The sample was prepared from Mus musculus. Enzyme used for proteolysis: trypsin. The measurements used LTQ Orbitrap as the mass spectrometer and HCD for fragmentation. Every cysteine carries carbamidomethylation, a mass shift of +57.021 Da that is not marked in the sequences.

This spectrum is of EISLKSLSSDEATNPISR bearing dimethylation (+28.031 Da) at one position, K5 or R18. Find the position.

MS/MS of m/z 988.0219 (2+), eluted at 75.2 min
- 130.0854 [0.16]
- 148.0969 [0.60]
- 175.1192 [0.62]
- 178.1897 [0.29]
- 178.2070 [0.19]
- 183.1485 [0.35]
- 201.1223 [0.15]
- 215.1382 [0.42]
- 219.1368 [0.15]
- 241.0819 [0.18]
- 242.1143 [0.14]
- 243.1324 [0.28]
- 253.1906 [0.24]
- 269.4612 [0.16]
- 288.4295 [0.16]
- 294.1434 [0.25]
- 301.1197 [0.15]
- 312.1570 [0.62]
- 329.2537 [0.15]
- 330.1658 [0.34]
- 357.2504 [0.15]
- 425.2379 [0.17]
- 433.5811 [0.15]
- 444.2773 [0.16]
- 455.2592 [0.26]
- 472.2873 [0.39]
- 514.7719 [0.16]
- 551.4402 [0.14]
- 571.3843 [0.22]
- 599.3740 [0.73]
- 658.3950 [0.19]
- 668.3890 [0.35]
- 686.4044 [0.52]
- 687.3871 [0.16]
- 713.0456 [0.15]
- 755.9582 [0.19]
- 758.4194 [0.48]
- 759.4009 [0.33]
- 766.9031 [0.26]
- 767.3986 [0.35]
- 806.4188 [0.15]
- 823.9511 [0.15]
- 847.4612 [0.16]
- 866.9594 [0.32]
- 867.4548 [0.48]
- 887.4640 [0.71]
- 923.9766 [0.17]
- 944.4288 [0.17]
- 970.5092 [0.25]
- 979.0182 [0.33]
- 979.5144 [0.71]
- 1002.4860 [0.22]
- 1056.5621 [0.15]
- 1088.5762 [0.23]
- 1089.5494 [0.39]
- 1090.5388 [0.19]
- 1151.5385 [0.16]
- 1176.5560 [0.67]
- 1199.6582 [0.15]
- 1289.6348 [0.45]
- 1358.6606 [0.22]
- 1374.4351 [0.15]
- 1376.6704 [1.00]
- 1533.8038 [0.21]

The observation of b5 at 599.3740, y8 at 887.4640 and y13 at 1376.6704 is consistent with K5 and inconsistent with R18. Site assignment: K5 (EISLK(+28.03)SLSSDEATNPISR).

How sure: 90%
Identified fragments:
1376.6704 → y13
599.3740 → b5
887.4640 → y8
979.5144 → p-NH3^2
1176.5560 → y11
175.1192 → y1
312.1570 → b3-H2O
686.4044 → b6
867.4548 → y16^2 13C
758.4194 → y7
1289.6348 → y12
215.1382 → a2
472.2873 → y4
668.3890 → b6-H2O
767.3986 → y14^2 13C
330.1658 → b3
979.0182 → p-H2O^2
866.9594 → y16^2
243.1324 → b2
766.9031 → y14^2
455.2592 → y4-NH3
1088.5762 → b10
1002.4860 → y9
1358.6606 → y13-H2O
571.3843 → a5
425.2379 → b4-H2O
687.3871 → y6
357.2504 → SLK(+28.03) internal
201.1223 → IS internal